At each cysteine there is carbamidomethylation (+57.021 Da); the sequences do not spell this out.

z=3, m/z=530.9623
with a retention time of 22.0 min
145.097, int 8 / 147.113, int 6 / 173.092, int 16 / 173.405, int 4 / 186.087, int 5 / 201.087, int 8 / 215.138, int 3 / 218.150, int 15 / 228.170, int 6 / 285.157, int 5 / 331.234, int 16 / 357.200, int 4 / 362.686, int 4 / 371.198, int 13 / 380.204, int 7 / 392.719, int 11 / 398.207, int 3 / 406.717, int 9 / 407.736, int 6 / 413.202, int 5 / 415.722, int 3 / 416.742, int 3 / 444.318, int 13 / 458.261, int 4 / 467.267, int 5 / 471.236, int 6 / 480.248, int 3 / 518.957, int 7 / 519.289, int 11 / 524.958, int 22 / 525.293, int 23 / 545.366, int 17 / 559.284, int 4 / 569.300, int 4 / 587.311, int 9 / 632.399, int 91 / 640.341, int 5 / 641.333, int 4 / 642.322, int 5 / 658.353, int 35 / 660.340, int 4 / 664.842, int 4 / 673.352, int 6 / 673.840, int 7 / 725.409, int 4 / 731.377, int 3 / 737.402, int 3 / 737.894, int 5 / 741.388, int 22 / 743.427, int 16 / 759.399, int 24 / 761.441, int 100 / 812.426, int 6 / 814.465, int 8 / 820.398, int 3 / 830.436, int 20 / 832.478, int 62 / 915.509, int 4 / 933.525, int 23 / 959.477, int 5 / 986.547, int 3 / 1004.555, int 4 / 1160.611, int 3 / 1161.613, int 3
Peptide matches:
#1 VKGQSSATAESTLLAK | 99%
Modifications: none
Molecular formula: C67H119N19O25
Theoretical neutral mass: 1589.8625 Da
Mass error: +1.6 ppm
Share of listed intensity explained: 90%
Bond coverage: 11 of 15
Protein's organism: Ferrimicrobium acidiphilum
Observed mass: 1589.865 Da
Peptide ends: one end was not made by the enzyme
Fragment ions:
761.44,y(7)
632.40,y(6)
832.48,y(8)
658.35,b(7)
759.40,b(8)
525.29,prec-18^3+ iso1
933.53,y(9)
524.96,prec-18^3+
741.39,b(8)-18
830.44,b(9)
545.37,y(5)
743.43,y(7)-18
331.23,y(3)
173.09,int AT
218.15,y(2)
371.20,b(8)-18^2+
444.32,y(4)
587.31,b(6)
406.72,b(9)-18^2+
201.09,int AE
814.47,y(8)-18
145.10,int AT-28
673.84,y(14)-17^2+
380.20,b(8)^2+
673.35,y(14)-18^2+
812.43,b(9)-18
228.17,b(2)
407.74,y(8)-18^2+
471.24,b(10)-18^2+
147.11,y(1)
640.34,b(7)-18
959.48,b(10)
467.27,y(9)^2+
285.16,b(6)-18^2+
737.89,y(15)-17^2+
186.09,int GQ
1004.56,y(10)
458.26,y(9)-18^2+
569.30,b(6)-18
915.51,y(9)-18
737.40,y(15)-18^2+
416.74,y(8)^2+
1161.61,y(12)-18 iso1
986.55,y(10)-18
1160.61,y(12)-18
215.14,int TL
415.72,b(9)^2+
480.25,b(10)^2+

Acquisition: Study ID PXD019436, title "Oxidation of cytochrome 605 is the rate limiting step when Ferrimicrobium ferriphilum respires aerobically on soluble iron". The sample was obtained from Ferrimicrobium acidiphilum DSM 19497. For digestion, trypsin was used. MS/MS on Orbitrap Fusion, fragmentation by HCD.